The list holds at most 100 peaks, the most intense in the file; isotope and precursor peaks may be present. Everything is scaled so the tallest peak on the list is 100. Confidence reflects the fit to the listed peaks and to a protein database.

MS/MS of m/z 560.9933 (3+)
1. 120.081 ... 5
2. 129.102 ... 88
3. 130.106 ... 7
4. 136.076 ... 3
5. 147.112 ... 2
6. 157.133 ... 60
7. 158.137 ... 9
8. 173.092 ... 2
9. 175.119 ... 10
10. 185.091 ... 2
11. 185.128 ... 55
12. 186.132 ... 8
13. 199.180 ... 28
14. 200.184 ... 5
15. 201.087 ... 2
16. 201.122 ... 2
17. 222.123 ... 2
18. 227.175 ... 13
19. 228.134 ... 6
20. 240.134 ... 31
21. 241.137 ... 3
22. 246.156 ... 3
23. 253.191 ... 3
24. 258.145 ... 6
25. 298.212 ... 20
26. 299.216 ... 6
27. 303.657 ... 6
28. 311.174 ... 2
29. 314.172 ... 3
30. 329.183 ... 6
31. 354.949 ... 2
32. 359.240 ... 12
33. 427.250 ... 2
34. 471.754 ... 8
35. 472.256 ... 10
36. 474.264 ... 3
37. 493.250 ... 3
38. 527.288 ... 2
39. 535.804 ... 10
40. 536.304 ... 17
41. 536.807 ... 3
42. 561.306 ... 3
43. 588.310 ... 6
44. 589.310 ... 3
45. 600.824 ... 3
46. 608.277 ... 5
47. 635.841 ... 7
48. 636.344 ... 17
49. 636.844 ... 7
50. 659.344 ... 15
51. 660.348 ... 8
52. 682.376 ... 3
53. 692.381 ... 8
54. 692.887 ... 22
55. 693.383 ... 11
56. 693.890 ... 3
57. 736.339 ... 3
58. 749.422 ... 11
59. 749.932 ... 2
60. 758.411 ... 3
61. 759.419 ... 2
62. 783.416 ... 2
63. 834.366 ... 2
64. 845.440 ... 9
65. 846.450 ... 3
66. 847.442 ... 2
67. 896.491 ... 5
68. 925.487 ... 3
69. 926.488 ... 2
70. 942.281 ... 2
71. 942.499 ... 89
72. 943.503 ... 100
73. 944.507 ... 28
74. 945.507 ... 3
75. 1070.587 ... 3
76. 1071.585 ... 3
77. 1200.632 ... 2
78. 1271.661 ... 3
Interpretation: ALIIAEKPSVANDIAR
Match confidence: 99%
Explained intensity: 69%
Neutral mass: 1679.958 Da
Residues whose order the peaks leave open: A1-L2, A5-E6
Explained peaks:
175.12,y1
246.16,y2
359.24,y3
474.26,y4
588.31,y5
659.34,y6
758.41,y7
845.44,y8
942.50,y9
471.75,y9²⁺
1070.59,y10
535.80,y10²⁺
635.84,y12²⁺
692.38,y13²⁺
185.13,b2
298.21,b3
527.29,y10-NH3²⁺
157.13,a2
173.09,int AE-CO
185.09,int PS
199.18,int LI-CO
201.09,int AE
227.18,int LI
240.13,int EK-H2O
258.15,int EK
311.17,int AEK-H2O
314.17,int IAE
329.18,int AEK
158.14,a2 M+1
186.13,b2 M+1
200.18,int LI-CO M+1
241.14,int EK-H2O M+1
299.22,b3 M+1
589.31,y5 M+1
660.35,y6 M+1
759.42,y7 M+1
846.45,y8 M+1
943.50,y9 M+1
944.51,y9 M+2
945.51,y9 M+3
1071.59,y10 M+1

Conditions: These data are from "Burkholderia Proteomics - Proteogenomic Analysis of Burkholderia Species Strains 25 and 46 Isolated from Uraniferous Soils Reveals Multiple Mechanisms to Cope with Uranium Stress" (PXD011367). Taxonomy: Burkholderia sp. H5.7(2011). Two Burkholderia strains isolated from uranium-contaminated soil were grown in microcosms with or without uranyl nitrate to study how they cope with uranium stress. Cell proteomes from treated and untreated cultures at day 1, the time of maximum uranium depletion, were compared by label-free shotgun proteomics alongside genome sequencing. Conditions of this sample: strain: SRS-46; genome: SAMN08567954; material: cells; treatment: untreated (no uranium); dose: 0 µM uranium; time: 1 day; medium: 4 M medium with 0.04% yeast extract. Digested with trypsin. MS used: Q Exactive.